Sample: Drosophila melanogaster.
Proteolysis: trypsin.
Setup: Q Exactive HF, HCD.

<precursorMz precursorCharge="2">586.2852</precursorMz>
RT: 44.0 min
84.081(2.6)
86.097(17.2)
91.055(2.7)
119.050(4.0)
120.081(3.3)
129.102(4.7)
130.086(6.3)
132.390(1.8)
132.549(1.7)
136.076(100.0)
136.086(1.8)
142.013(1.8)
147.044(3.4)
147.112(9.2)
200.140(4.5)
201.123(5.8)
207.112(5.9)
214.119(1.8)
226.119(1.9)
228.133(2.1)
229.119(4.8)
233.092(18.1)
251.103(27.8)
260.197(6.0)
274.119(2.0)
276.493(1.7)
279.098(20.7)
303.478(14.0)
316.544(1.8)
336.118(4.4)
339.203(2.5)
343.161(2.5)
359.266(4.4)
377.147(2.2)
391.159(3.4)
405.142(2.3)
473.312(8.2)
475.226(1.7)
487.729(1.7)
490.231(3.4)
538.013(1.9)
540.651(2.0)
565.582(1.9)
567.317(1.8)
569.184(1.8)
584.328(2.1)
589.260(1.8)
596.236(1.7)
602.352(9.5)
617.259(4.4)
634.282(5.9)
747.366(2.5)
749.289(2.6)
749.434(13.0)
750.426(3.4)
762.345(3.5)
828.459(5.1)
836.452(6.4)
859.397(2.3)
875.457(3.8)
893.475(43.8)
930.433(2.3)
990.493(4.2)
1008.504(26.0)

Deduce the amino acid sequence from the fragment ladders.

The precursor appears at m/z 586.2852 with charge 2+; its neutral mass is 1170.556 Da.

Take water plus a proton (19.018) as the start and read the y series from the C-terminus:
y1 147.112: +128.094 = K
y2 260.197: +113.085 = L/I
y3 359.266: +99.069 = V
y4 473.312: +114.046 = N
y5 602.352: +129.040 = E
y7 836.452: +234.100 = a gap that could be A + Y, or F + S, or H + P
y8 893.475: +57.023 = G
y9 1008.504: +115.029 = D
MH+ - last y ion: 163.06 = Y

b ladder from the N-terminus, baseline proton = 1.007:
b2 279.098: +278.091 = a gap that could be D + Y, or F + M, or M + M(+15.99)
b3 336.118: +57.020 = G

Sequence with mass gaps: YDG[234.100]ENVLK. Mass does not tell L from I, so L stands for either.

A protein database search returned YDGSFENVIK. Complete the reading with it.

The gap of 234.100 is SF, calculated 234.100.
The whole peptide comes to 1170.556 Da, against 1170.556 measured.

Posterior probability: 0.99
Ions assigned: 136.076 (immonium Y), 893.475 (y8), 251.103 (a2), 1008.504 (y9), 279.098 (b2), 86.097 (immonium L/I), 602.352 (y5), 147.112 (y1), 473.312 (y4), 836.452 (y7), 130.086 (y1-NH3), 260.197 (y2), 129.102 (y1-H2O), 336.118 (b3), 359.266 (y3), 990.493 (y9-H2O), 875.457 (y8-H2O), 490.231 (internal FENV), 391.159 (internal FEN), 120.081 (immonium F), 84.081 (immonium K-NH3), 343.161 (internal ENV), 405.142 (b4-H2O), 214.119 (internal NV)